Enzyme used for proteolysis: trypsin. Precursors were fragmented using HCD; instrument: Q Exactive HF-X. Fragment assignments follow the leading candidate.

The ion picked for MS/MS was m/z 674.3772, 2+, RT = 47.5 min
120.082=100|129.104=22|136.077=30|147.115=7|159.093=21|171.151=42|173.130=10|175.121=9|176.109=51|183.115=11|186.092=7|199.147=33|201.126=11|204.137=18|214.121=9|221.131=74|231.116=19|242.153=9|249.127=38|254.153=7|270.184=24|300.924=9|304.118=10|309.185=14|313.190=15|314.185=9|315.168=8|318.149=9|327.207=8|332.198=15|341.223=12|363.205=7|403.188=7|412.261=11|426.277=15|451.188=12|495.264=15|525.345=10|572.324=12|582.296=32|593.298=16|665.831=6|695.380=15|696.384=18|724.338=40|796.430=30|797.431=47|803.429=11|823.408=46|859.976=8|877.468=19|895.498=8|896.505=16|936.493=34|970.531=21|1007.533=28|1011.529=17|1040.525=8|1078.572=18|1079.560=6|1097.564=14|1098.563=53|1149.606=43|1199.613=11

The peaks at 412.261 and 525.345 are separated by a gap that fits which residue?
The residue matching the gap of 113.084 is leucine or isoleucine (L/I), residue mass 113.084.

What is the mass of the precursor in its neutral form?
First m/z − 1.00728, then × 2: 1346.740 Da.

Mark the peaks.
823.408 is y7 | 1149.606 is y11 | 171.151 is a2 | 724.338 is y6 | 936.493 is y8 | 199.147 is b2 | 1007.533 is y9 | 270.184 is b3 | 1078.572 is y10 | 593.298 is y5 | 495.264 is y9-H2O(2+) | 313.190 is internal VAAA | 341.223 is b4 | 412.261 is b5 | 525.345 is b6 | 214.121 is internal AAA | 175.121 is y1 | 242.153 is internal VAA | 327.207 is internal AAAL | 363.205 is y3

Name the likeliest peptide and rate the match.
1. VVAAALVMTESTR: 99%
Looks chimeric with: FTSDVTLSYQGK [z=2] - 147.115 is y1 | 204.137 is y2 | 249.127 is b2 | 332.198 is y3 | 451.188 is b4 | 582.296 is y5 | 695.380 is y6 | 796.430 is y7 | 895.498 is y8 | 1097.564 is y10